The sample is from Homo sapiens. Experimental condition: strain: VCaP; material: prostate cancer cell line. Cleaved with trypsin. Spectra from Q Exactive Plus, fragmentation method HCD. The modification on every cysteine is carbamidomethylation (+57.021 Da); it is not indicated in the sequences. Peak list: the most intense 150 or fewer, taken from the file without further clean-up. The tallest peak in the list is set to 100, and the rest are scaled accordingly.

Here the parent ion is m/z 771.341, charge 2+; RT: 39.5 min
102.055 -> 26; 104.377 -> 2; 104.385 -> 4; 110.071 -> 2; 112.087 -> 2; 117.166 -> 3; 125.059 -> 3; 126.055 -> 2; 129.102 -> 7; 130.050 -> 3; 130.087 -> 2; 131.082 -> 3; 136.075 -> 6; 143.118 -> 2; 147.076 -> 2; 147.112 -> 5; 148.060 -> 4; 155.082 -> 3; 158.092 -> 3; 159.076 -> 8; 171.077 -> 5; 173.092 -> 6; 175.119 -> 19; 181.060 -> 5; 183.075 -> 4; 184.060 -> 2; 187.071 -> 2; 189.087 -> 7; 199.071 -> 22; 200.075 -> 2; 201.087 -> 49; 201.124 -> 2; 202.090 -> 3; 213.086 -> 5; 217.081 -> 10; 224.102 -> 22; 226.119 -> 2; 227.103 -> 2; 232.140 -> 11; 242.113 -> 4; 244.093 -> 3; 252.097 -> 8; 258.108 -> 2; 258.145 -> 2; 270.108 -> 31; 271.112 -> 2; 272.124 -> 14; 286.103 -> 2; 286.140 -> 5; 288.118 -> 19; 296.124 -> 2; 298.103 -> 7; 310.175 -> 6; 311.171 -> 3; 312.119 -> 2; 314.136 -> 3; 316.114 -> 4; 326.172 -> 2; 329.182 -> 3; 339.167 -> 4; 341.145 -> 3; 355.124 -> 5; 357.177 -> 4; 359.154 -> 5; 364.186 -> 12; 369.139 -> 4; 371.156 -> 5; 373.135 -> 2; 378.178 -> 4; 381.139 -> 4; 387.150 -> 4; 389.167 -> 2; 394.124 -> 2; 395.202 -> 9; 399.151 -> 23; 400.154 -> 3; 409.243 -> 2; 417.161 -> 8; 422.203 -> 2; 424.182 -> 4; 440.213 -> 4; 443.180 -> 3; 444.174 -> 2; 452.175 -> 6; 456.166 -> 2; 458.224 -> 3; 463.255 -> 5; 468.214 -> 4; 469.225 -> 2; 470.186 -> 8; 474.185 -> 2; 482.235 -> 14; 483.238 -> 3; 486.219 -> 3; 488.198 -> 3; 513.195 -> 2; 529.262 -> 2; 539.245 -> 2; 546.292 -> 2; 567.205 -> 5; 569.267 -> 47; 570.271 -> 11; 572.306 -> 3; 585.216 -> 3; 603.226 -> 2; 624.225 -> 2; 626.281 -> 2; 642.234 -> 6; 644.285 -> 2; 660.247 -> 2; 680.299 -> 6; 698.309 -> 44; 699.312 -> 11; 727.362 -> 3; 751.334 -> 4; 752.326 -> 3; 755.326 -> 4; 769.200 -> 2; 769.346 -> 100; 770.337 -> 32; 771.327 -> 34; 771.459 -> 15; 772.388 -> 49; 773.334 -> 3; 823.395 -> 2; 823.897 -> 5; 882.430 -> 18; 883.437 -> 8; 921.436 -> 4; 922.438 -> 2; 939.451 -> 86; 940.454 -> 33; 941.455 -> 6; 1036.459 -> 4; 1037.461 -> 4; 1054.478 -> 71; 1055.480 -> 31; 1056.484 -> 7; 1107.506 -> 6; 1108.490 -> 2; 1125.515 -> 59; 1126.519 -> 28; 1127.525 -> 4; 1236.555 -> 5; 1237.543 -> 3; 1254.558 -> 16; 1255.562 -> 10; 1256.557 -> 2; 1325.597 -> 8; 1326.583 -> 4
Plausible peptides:
1. ESAEADGLAESSYGR: 0.99
Modified residues: none
Molecular formula: C62H96N18O28
Calculated mass: 1540.6641 Da
Intensity explained: 73%
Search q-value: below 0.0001
Taxon: Homo sapiens
Measured neutral mass: 1540.667 Da
Residues the ladder does not order: E1-S2
Interpreted peaks: 769.346 -> y7 | 939.451 -> y9 | 1054.478 -> y10 | 1125.515 -> y11 | 201.087 -> int. AE | 569.267 -> y5 | 698.309 -> y6 | 940.454 -> y9 iso1 | 270.108 -> b3-H2O | 1055.480 -> y10 iso1 | 1126.519 -> y11 iso1 | 102.055 -> a1 | 399.151 -> b4-H2O | 199.071 -> b2-H2O | 288.118 -> b3 | 175.119 -> y1 | 882.430 -> y8 | 1254.558 -> y12 | 272.124 -> int. AEA | 482.235 -> y4 | 232.140 -> y2 | 570.271 -> y5 iso1 | 699.312 -> y6 iso1 | 1255.562 -> y12 iso1 | 217.081 -> b2 | 395.202 -> y3 | 470.186 -> b5-H2O | 159.076 -> int. SA | 883.437 -> y8 iso1 | 1325.597 -> y13 | 417.161 -> b4 | 189.087 -> a2 | 1056.484 -> y10 iso2 | 298.103 -> int. EAD-H2O | 941.455 -> y9 iso2 | 173.092 -> int. AE-CO | 642.234 -> b7-H2O | 680.299 -> y6-H2O | 136.075 -> imm. Y | 1107.506 -> y11-H2O | 359.154 -> int. SAEA | 286.140 -> int. DGL | 1236.555 -> y12-H2O | 378.178 -> y3-NH3 | 183.075 -> int. AE-H2O | 1036.459 -> y10-H2O | 1037.461 -> y10-H2O iso1 | 751.334 -> y7-H2O | 387.150 -> int. AEAD | 1127.525 -> y11 iso2 | 316.114 -> int. EAD | 921.436 -> y9-H2O | 357.177 -> int. ADGL | 755.326 -> b8-H2O | 244.093 -> int. ADG | 585.216 -> b6-H2O | 131.082 -> int. SA-CO | 400.154 -> b4-H2O iso1 | 202.090 -> int. AE iso1 | 483.238 -> y4 iso1 | 773.334 -> b8 | 158.092 -> y1-NH3 | 752.326 -> y7-NH3 | 488.198 -> b5 | 271.112 -> b3-H2O iso1 | 373.135 -> int. EADG | 660.247 -> b7 | 389.167 -> a4 | 1108.490 -> y11-NH3 | 187.071 -> int. AD | 1256.557 -> y12 iso2 | 603.226 -> b6 | 112.087 -> imm. R-NH3 | 922.438 -> y9-H2O iso1 | 200.075 -> b2-H2O iso1